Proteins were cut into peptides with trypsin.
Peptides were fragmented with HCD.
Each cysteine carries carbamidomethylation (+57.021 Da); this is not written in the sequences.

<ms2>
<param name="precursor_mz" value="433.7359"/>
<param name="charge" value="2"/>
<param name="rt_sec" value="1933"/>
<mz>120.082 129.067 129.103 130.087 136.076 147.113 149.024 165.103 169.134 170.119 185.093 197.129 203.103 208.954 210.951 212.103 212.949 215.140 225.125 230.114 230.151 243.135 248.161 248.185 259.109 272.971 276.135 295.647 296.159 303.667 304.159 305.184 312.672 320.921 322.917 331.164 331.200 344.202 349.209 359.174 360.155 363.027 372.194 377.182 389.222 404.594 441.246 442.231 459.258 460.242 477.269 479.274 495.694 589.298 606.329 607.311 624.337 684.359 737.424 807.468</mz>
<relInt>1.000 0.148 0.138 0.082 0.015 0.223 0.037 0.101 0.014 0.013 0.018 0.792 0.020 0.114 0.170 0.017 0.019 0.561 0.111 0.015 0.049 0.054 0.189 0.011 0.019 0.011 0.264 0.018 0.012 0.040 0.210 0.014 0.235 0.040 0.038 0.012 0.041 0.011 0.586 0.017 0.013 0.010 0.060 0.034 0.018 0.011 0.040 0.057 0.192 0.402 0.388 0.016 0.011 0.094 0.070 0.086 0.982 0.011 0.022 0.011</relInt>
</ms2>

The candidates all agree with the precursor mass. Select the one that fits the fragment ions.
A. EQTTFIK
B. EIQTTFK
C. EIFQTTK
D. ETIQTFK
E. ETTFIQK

Answer C: EIFQTTK. b and y ions that find a matching peak: 3 for A, 5 for B, 8 for C, 2 for D and 2 for E.

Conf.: near certain
Explained peaks:
| m/z | ion |
|---|---|
| 120.082 | immonium F |
| 129.103 | y1-H2O+ |
| 130.087 | y1-NH3+ |
| 147.113 | y1+ |
| 185.093 | internal TT-H2O |
| 203.103 | internal TT |
| 212.103 | internal QT-H2O |
| 215.140 | a2+ |
| 225.125 | b2-H2O+ |
| 230.114 | internal QT |
| 230.151 | y2-H2O+ |
| 243.135 | b2+ |
| 248.161 | y2+ |
| 276.135 | internal FQ |
| 303.667 | y5-H2O++ |
| 304.159 | y5-NH3++ |
| 312.672 | y5++ |
| 331.164 | internal QTT |
| 331.200 | y3-H2O+ |
| 349.209 | y3+ |
| 359.174 | internal FQT-H2O |
| 372.194 | b3-H2O+ |
| 377.182 | internal FQT |
| 389.222 | internal IFQ |
| 459.258 | y4-H2O+ |
| 460.242 | y4-NH3+ |
| 477.269 | y4+ |
| 606.329 | y5-H2O+ |
| 607.311 | y5-NH3+ |
| 624.337 | y5+ |
| 737.424 | y6+ |